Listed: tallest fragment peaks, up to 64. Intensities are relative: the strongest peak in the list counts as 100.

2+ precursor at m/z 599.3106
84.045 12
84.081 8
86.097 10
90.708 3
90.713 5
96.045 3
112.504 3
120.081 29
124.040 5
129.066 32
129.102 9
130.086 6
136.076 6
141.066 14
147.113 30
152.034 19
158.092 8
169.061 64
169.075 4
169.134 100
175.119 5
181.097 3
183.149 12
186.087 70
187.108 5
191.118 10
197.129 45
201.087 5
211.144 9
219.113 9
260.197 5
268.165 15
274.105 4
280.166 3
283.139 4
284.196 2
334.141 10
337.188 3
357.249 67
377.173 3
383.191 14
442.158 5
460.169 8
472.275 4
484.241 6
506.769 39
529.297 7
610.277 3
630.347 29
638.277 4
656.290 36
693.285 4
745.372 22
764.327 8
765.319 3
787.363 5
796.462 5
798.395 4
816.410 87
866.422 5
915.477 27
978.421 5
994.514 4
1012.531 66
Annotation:
m/z 147.11: y1
m/z 260.20: y2
m/z 357.25: y3
m/z 472.28: y4
m/z 529.30: y5
m/z 630.35: y6
m/z 745.37: y7
m/z 816.41: y8
m/z 915.48: y9
m/z 1012.53: y10
m/z 506.77: y10^2+
m/z 186.09: b2
m/z 283.14: b3
m/z 129.10: y1-H2O
m/z 130.09: y1-NH3
m/z 798.40: y8-H2O
m/z 994.51: y10-H2O
m/z 169.06: b2-NH3
m/z 158.09: a2
m/z 169.13: internal-PV-CO
m/z 183.15: internal-PI-CO
m/z 197.13: internal-PV
m/z 211.14: internal-PI
m/z 268.17: internal-PVA
m/z 274.11: internal-DTG
m/z 383.19: internal-PVAD
m/z 484.24: internal-PVADT
m/z 84.05: Q-NH3 immonium
m/z 84.08: K-NH3 immonium
m/z 86.10: L/I immonium
Candidate: GQPVADTGDPIK (99%)
Explained intensity: 74%
Cleavages seen: 10 of 11
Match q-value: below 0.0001
Observed mass: 1196.607 Da
Stretches of unproven order: G1-Q2

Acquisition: Enzyme: trypsin. Precursor fragmentation: HCD.